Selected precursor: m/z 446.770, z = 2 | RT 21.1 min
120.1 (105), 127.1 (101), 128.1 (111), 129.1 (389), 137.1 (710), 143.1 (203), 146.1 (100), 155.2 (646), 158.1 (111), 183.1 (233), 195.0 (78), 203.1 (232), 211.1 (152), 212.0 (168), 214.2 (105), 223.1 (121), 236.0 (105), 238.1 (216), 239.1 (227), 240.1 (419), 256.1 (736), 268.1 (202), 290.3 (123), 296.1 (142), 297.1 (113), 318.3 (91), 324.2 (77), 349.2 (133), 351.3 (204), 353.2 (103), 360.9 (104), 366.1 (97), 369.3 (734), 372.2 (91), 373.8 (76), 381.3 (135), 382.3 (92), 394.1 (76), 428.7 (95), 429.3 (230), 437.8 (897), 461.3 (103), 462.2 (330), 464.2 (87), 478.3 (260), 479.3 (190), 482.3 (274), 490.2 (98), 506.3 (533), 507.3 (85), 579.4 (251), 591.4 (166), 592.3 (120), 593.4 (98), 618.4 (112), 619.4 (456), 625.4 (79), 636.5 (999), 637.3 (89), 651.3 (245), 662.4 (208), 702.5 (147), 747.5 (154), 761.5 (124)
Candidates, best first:
* QQGPILTK(+8) [99%]
Modified residues: a heavy SILAC label on K8
Theoretical neutral mass: 891.5269 Da
Matched intensity: 53%
Protein match: Isoform 4 of Interleukin enhancer-binding factor 3 (ILF3, Q12906-4)
Position in protein: 520-527
Species: Homo sapiens
Neutral mass: 891.525 Da
Stretches of unproven order: none
Peak assignments:
- 137.1: y1-H2O
- 155.2: y1
- 239.1: b2-H2O
- 240.1: b2-NH3
- 256.1: y2
- 290.3: y5++
- 296.1: b3-H2O
- 351.3: y3-H2O
- 369.3: y3
- 373.8: y7-H2O++
- 394.1: b4-NH3
- 437.8: precursor-H2O++
- 482.3: y4
- 506.3: b5-H2O
- 579.4: y5
- 618.4: y6-H2O
- 619.4: b6-H2O or y6-NH3
- 636.5: y6

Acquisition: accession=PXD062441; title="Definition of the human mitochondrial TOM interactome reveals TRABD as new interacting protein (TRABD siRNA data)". Sampled organism(s): Homo sapiens. Conditions of this sample: strain: HEK293 Flp-In T-REx; material: whole cell lysate; medium: SILAC DMEM high glucose with 10% dialyzed FBS; time: 72 h after siRNA transfection; silac mix: TRABD siRNA versus non-targeting siRNA. The digesting enzyme was trypsin. Precursors were fragmented using HCD; instrument: Orbitrap Ascend. Expect fragment mass errors of up to 0.5 m/z.